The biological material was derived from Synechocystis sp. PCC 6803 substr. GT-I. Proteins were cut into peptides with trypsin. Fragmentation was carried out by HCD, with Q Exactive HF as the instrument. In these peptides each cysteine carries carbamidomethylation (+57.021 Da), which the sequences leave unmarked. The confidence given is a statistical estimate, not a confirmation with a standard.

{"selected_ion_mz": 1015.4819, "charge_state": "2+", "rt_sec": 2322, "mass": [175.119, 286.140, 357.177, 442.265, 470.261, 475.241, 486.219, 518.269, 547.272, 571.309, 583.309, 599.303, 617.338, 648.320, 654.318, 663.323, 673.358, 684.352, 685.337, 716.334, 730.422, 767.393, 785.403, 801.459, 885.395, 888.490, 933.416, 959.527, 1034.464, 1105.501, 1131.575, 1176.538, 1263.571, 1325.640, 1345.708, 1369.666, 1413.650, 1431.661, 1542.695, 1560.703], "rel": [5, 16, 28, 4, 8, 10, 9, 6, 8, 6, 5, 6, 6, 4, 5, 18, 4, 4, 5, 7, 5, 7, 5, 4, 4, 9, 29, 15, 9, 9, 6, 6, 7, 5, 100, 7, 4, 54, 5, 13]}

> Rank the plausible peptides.
DGIAIEPASAATPSSN[Deamidated]SSPEK (prob. 95%)

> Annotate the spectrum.
y(5) 547.272 | y(9) 933.416 | y(10) 1034.464 | y(11) 1105.501 | y(12) 1176.538 | y(13) 1263.571 | y(15) 1431.661 | y(15)++ 716.334 | y(16) 1560.703 | b(3) 286.140 | b(4) 357.177 | b(5) 470.261 | b(6) 599.303 | b(8) 767.393 | y(15)-H2O 1413.650 | y(16)-H2O 1542.695 | a(5) 442.265 | a(6) 571.309

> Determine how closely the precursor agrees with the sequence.
The theoretical m/z is 1015.4817, which gives an error of +0.2 ppm.

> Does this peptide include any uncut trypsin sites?
The peptide contains none.

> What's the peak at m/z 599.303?
m/z 599.303 is identified as b(6), representing the first 6 residues (DGIAIE), charge 1+.